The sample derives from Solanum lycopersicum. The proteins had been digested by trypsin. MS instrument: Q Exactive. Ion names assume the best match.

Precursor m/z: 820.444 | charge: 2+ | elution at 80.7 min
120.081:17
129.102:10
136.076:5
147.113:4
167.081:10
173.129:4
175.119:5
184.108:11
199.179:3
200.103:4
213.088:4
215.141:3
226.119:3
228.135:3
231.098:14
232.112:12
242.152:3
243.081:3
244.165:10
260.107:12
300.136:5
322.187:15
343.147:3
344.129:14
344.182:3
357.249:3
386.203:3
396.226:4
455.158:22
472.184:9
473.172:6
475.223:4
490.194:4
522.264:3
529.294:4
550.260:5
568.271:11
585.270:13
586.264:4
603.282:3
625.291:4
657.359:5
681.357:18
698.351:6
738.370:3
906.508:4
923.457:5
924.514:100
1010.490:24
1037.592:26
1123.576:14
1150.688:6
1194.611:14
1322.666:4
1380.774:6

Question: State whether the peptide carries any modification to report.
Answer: No modifications to list.

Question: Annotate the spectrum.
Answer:
- 129.102: y(1)-H2O
- 147.113: y(1)
- 213.088: int(TE-H2O)
- 231.098: int(TE)
- 232.112: a(2)
- 242.152: int(LQ)
- 243.081: b(2)-NH3
- 244.165: y(2)
- 260.107: b(2)
- 343.147: b(3)-H2O
- 344.129: b(3)-NH3
- 344.182: int(TEI)
- 357.249: y(3)
- 396.226: int(PGLQ)
- 472.184: b(4)-H2O
- 473.172: b(4)-NH3
- 475.223: int(MTEI)
- 490.194: b(4)
- 529.294: y(5)
- 568.271: int(PGLQGD)
- 585.270: b(5)-H2O
- 603.282: b(5)
- 657.359: y(6)
- 698.351: b(6)-H2O
- 906.508: y(9)-H2O
- 924.514: y(9)
- 1037.592: y(10)
- 1150.688: y(11)
- 1380.774: y(13)

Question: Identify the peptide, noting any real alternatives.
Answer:
#1 QMTEIIPGLQGDLPK | 90%
Apparently also in the isolation window: MSVQALSGQITSDFR/2 at m/z 820.41, with y(1) 175.119, y(2) 322.187, y(5) 625.291, y(8) 923.457, y(9) 1010.490, y(10) 1123.576, y(11) 1194.611, y(12) 1322.666